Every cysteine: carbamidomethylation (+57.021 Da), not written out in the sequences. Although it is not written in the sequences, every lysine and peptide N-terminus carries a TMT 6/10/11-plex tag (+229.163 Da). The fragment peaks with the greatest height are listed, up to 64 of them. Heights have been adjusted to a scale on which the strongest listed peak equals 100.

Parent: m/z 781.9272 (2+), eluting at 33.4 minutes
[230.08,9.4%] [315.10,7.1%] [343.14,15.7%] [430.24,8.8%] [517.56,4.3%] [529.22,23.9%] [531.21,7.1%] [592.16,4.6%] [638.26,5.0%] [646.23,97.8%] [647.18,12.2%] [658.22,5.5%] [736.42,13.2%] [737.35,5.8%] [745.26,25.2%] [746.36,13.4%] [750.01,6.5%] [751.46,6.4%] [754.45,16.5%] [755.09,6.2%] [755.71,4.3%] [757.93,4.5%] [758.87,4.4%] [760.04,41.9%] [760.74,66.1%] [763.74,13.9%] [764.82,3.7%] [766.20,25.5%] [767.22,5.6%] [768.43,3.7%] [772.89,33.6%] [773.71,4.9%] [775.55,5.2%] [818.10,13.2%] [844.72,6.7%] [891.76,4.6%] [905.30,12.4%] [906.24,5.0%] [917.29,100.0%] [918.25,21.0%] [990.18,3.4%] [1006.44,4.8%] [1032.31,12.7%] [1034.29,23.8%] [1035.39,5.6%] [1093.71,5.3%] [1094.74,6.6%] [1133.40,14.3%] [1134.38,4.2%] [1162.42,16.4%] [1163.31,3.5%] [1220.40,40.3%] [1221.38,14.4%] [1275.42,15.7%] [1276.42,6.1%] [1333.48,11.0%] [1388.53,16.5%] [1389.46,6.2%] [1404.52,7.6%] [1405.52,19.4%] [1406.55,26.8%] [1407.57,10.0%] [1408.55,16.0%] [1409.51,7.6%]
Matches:
- LSTDVCEQILR | secure, 99%
PTMs: only the fixed ones | Mass error: +3.9 ppm | Share of listed intensity explained: 59% | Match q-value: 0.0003 | Protein match: F-actin-uncapping protein LRRC16A (CARMIL1, Q5VZK9) | Location: 230-240 | Organism: Homo sapiens | Order taken from the database: none
Explained peaks: {"a1": 315.10, "b1": 343.14, "b2": 430.24, "y4": 529.22, "b3": 531.21, "b4": 646.23, "b4 iso1": 647.18, "y5": 658.22, "b5": 745.26, "b5 iso1": 746.36, "p-H2O(2+)": 772.89, "y6": 818.10, "b6": 905.30, "b6 iso1": 906.24, "y7": 917.29, "y7 iso1": 918.25, "y8": 1032.31, "b7": 1034.29, "b7 iso1": 1035.39, "y9": 1133.40, "b8": 1162.42, "b8 iso1": 1163.31, "y10": 1220.40, "y10 iso1": 1221.38, "b9": 1275.42, "b9 iso1": 1276.42, "b10": 1388.53, "b10 iso1": 1389.46}

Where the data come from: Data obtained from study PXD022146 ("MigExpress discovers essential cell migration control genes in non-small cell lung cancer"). The sample analysed here came from Homo sapiens. The protein sample was treated with trypsin for digestion. Instrument used: Orbitrap Fusion Lumos. Fragmentation used: CID. Expect fragment mass errors of up to 0.5 m/z.